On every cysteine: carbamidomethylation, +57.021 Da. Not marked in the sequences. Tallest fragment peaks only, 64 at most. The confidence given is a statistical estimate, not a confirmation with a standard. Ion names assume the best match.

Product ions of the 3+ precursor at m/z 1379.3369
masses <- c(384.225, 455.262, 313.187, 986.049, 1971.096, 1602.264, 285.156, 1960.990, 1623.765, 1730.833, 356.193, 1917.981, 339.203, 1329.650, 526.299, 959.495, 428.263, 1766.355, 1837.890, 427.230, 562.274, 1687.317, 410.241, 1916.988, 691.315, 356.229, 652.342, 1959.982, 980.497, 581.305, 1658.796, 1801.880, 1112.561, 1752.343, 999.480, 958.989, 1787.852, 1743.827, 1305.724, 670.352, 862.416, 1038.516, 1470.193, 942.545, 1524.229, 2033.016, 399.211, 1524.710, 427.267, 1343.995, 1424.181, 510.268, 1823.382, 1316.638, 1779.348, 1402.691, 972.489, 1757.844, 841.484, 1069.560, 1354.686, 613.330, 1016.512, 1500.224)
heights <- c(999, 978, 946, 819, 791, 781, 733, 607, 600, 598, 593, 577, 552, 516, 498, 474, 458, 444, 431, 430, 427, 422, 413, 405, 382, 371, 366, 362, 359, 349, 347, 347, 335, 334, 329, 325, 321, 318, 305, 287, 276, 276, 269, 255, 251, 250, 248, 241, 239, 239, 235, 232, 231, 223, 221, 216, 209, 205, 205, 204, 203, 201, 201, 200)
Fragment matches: no assignments
Peptide call: unassigned
Precursor neutral mass: 4134.989 Da

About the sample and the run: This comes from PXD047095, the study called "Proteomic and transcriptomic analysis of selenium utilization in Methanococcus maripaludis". Taxon: Methanococcus maripaludis. Experimental condition: strain: JJ (DSM 2067); genome: CP026606; material: cells; medium: McSe medium. The proteins underwent trypsin digestion. Fragmentation: HCD; instrument: Q Exactive.